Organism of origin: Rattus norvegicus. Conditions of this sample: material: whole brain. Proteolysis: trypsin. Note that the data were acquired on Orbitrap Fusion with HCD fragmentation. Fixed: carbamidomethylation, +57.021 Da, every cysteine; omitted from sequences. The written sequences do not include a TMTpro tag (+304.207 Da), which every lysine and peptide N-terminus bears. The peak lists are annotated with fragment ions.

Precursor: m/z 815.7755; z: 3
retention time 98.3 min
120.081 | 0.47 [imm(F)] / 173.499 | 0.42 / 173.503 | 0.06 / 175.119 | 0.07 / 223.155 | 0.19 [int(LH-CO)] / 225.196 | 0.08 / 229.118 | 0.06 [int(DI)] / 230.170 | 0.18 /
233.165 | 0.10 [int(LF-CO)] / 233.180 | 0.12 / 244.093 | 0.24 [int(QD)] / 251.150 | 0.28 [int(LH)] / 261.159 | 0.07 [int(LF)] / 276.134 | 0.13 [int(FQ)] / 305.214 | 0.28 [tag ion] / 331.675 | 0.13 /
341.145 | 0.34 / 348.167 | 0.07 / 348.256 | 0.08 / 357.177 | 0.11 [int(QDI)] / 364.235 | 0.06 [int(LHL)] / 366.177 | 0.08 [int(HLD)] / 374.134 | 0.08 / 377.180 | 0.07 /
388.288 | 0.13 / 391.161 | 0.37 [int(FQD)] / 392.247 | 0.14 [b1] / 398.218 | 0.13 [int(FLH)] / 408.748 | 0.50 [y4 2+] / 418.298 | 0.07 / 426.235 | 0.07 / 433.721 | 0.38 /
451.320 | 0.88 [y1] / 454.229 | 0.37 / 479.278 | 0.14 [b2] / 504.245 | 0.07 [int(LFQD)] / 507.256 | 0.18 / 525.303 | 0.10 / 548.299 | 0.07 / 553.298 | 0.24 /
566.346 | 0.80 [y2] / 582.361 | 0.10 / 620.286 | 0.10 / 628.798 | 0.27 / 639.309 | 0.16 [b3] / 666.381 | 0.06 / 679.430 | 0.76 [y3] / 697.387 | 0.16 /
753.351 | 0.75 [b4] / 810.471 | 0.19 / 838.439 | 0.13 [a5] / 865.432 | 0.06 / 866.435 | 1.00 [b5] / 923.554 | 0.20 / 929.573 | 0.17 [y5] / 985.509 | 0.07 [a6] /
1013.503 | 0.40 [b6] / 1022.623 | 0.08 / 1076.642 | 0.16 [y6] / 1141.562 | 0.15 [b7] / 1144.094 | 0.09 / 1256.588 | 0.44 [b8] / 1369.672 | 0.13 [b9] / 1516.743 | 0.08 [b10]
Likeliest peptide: SSCNLFQDIFLHLDK
How sure: very high, 99%
Mods: only the fixed ones; Calculated mass: 2444.3019 Da; Error: +1.1 ppm; Matched intensity: 67%; Backbone bonds with an ion: 14 of 14; Order not fixed by the main ion series: none